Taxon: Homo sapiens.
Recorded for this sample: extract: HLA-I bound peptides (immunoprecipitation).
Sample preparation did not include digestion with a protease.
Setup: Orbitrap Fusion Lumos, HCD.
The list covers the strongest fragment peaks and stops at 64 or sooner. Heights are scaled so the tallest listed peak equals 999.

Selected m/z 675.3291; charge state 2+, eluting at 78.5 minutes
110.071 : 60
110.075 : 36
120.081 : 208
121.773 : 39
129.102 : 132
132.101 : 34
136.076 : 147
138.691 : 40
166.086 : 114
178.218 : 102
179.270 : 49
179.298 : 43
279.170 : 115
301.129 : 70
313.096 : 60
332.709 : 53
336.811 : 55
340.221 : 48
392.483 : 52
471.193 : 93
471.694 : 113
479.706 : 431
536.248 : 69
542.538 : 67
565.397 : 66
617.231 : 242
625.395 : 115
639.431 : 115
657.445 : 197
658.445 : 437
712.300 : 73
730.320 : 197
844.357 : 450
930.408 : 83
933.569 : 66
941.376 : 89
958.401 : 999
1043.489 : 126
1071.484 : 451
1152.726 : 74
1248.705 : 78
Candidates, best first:
1) HYNSDLNNLLF (almost certain, 99%)
Molecular formula: C61H88N16O19
Calculated mass: 1348.6412 Da
Error: +1.8 ppm
Explained intensity: 66%
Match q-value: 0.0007
Measured neutral mass: 1348.644 Da
Order not fixed by the main ion series: H1-Y2, N3-D5
Labelled peaks: 166.086 y1 | 279.170 y2 | 301.129 b2 | 617.231 b5 | 730.320 b6 | 844.357 b7 | 958.401 b8 | 479.706 b8^2 | 1071.484 b9 | 536.248 b9^2 | 712.300 b6-18 | 941.376 b8-17 | 471.193 b8-17^2 | 930.408 a8 | 1043.489 a9 | 110.071 immonium H | 120.081 immonium F | 136.076 immonium Y